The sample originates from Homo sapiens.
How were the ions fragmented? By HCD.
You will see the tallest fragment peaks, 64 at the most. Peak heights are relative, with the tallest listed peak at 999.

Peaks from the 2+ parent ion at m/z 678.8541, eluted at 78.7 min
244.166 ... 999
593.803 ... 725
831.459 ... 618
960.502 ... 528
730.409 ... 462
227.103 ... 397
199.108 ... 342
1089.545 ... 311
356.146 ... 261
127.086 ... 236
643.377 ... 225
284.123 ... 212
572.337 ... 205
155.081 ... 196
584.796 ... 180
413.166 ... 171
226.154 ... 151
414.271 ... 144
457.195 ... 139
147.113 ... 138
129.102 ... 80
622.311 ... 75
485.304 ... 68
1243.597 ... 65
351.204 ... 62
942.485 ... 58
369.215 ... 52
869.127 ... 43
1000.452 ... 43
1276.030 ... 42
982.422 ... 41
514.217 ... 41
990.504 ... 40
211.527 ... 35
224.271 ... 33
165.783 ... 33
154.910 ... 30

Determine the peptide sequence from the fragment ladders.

The precursor is at m/z 678.8541, its charge is 2+, and its neutral mass is 1355.694 Da.

We read the y series from the C-terminus, starting from water plus a proton (19.018):
y1 147.113: +128.095 = K
y2 244.166: +97.053 = P
y4 414.271: +170.105 = a gap that could be A + V, or G + L/I
y5 485.304: +71.033 = A
y6 572.337: +87.033 = S
y7 643.377: +71.040 = A
y8 730.409: +87.032 = S
y9 831.459: +101.050 = T
y10 960.502: +129.043 = E
y11 1089.545: +129.043 = E
MH+ minus the last y ion: 267.16 = residues left unassigned

These singly charged ions give only part of the sequence: <gap 267.16>EETSASA<gap 170.105>PK.

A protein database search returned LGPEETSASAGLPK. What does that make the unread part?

267.16 = LGP (calculated 267.158)
170.105 = GL (calculated 170.106)
Whole peptide: calculated 1355.693 Da, measured 1355.694.

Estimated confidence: very high
Peak identities: 244.166 = y2, 593.803 = y12++, 831.459 = y9, 960.502 = y10, 730.409 = y8, 227.103 = int PE, 199.108 = int PE-CO, 1089.545 = y11, 356.146 = int PEE, 127.086 = int GP-CO, 643.377 = y7, 284.123 = int GPE, 572.337 = y6, 155.081 = int GP, 584.796 = y12-H2O++, 413.166 = int GPEE, 226.154 = y2-H2O, 414.271 = y4, 457.195 = int PEET, 147.113 = y1, 129.102 = y1-H2O, 622.311 = y13++, 485.304 = y5, 1243.597 = y13, 942.485 = y10-H2O, 1000.452 = b11